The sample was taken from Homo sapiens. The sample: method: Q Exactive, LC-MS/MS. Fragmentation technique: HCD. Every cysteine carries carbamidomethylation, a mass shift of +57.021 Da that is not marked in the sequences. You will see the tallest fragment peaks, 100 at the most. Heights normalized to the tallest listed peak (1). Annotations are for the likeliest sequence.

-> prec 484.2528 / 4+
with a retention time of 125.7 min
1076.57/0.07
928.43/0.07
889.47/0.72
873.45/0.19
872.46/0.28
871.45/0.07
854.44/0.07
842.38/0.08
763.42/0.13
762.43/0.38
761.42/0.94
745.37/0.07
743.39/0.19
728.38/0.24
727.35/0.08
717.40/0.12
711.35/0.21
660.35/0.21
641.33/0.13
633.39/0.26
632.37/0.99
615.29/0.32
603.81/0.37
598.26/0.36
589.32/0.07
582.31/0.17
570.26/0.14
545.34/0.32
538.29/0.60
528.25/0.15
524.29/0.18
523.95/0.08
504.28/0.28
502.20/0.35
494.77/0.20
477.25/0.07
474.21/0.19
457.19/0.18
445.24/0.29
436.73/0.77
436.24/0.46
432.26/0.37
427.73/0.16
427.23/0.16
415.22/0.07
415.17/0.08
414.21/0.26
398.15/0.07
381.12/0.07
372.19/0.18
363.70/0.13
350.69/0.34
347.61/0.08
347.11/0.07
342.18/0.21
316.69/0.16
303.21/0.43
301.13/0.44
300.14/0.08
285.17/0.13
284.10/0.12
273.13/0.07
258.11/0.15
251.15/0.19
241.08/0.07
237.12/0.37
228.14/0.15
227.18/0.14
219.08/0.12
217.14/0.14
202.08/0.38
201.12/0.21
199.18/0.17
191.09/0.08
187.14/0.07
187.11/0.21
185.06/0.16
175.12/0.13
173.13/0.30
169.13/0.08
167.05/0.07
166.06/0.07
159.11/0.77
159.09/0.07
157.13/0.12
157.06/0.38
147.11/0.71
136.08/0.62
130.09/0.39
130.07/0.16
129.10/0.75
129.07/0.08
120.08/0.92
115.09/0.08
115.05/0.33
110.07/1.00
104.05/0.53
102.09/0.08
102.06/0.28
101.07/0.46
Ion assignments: y1 = 147.11; y2 = 303.21; y3 = 432.26; y4 = 545.34; y5 = 632.37; y5^2 = 316.69; y6 = 761.42; y7 = 889.47; y7^2 = 445.24; y8^2 = 494.77; y9^2 = 538.29; y10^2 = 603.81; y11^2 = 660.35; y13^3 = 523.95; b2 = 202.08; b4 = 502.20; b5 = 615.29; b6 = 728.38; y1-18 = 129.10; y1-17 = 130.09; y7-17 = 872.46; y7-18^2 = 436.24; y7-17^2 = 436.73; b2-17 = 185.06; b5-17 = 598.26; b6-17 = 711.35; b7-17 = 842.38; b8-18 = 928.43; a4 = 474.21; SV-28 internal = 159.11; SL-28 internal = 173.13; SV internal = 187.11; MS-28 internal = 191.09; LL-28 internal = 199.18; SL internal = 201.12; MS internal = 219.08; LL internal = 227.18; VQ internal = 228.14; HL internal = 251.15; QE internal = 258.11; YH-28 internal = 273.13; YH internal = 301.13; NYH internal = 415.17; NYHL internal = 528.25; imm. Q = 101.07; imm. E = 102.06; imm. M = 104.05; imm. H = 110.07; imm. Y = 136.08
Interpretation: SNYHLLMSVQESLERK
Match confidence: 99%
Also possible: n/a
Modified residues: none
Molecular formula: C83H136N24O27S
Precursor mass error: +4.8 ppm
Measured neutral mass: 1932.982 Da
Order not fixed by the main ion series: S1-N2